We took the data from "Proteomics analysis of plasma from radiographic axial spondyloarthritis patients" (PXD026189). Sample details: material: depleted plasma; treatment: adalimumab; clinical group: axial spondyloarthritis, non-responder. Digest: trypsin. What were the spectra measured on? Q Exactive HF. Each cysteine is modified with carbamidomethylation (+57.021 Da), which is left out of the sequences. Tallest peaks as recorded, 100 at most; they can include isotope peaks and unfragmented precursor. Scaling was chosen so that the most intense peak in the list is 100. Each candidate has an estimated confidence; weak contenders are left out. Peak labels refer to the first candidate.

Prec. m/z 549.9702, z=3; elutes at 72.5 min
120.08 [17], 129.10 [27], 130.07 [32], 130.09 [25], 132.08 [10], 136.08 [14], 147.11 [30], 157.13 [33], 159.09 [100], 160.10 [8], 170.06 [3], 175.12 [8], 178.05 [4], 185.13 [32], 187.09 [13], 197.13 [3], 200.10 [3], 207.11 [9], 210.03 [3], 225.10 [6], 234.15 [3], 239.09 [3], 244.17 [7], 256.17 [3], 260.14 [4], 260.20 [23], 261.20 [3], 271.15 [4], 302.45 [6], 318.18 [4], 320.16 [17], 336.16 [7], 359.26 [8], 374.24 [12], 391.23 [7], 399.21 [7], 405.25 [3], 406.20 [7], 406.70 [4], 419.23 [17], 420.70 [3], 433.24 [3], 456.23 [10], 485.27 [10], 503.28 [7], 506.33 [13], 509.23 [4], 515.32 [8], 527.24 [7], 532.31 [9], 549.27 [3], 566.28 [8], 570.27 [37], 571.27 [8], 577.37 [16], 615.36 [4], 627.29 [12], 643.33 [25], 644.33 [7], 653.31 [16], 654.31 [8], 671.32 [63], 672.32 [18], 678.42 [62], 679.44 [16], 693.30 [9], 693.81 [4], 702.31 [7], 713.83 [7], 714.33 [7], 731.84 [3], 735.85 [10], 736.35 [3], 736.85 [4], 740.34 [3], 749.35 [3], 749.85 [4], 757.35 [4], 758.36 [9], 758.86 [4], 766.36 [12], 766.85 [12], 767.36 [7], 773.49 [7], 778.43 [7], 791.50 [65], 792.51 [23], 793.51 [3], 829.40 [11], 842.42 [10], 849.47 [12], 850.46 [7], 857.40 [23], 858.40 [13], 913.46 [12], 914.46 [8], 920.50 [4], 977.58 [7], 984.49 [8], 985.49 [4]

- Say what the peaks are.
  147.11 y1 +K
260.20 y2 +L
359.26 y3 +V
506.33 y4 +F
577.37 y5 +A
678.42 y6 +T
791.50 y7 +L
977.58 y8 +W
271.15 b2 +RN
399.21 b3 +Q
456.23 b4 +G
570.27 b5 +N
671.32 b6 +T
336.16 b6^2+
857.40 b7 +W
129.10 y1-H2O
130.09 y1-NH3
773.49 y7-H2O
653.31 b6-H2O
420.70 b7-NH3^2+
643.33 a6
829.40 a7
318.18 internal-AFV
320.16 internal-TAF
419.23 internal-TAFV
433.24 internal-LTAF
120.08 Imm-F
159.09 Imm-W
160.10 Imm-W isotope
261.20 y2 isotope
644.33 a6 isotope
792.51 y7 isotope
793.51 y7 2nd isotope

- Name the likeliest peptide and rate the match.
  {"RNQGNTWLTAFVLK": "very strong"}

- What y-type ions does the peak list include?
  y1, y2, y3, y4, y5, y6, y7 and y8.

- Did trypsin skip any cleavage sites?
  1 altogether: after R1.